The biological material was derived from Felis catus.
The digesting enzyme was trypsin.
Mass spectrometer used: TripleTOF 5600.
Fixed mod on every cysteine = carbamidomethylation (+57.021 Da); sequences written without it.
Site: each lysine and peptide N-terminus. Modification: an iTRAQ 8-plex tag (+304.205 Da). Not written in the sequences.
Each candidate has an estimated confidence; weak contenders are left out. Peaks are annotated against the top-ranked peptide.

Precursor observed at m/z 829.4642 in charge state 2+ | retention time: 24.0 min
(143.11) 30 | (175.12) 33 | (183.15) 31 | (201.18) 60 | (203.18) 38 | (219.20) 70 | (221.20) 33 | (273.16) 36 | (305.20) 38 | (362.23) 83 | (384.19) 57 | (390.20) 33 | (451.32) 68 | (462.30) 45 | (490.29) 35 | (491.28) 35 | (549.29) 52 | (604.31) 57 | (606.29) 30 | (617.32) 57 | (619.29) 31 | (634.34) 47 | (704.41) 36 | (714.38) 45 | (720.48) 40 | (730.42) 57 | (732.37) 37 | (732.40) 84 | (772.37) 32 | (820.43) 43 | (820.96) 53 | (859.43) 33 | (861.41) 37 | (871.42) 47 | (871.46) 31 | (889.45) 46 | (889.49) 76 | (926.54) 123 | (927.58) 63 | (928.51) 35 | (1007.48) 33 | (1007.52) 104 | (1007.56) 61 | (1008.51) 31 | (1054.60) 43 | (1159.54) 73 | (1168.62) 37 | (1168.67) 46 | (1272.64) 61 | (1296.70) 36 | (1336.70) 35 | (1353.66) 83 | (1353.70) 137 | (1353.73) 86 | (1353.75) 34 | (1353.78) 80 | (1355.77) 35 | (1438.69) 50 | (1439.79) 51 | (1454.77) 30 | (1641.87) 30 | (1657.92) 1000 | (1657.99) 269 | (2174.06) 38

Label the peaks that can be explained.
175.12 [y1+ +R]; 730.42 [y6+]; 926.54 [y8+ +PV]; 1054.60 [y9+ +Q]; 1296.70 [y11+ +QN]; 362.23 [b1+ +G]; 490.29 [b2+ +Q]; 732.40 [b4+ +NQ]; 928.51 [b6+ +PV]; 714.38 [b4-H2O+]; 462.30 [a2+]; 820.96 [precursor-NH3++]

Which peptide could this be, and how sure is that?
  GQNQPVLNITNR (firm, 99%)

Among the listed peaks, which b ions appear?
b1, b2, b4 and b6.

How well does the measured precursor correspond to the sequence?
Theory gives m/z 829.4680; the error is then -4.6 ppm.

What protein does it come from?
carbamoyl-phosphate synthase (ammonia) (CPS1, A0ABI7Z2X9), residues 330 to 341.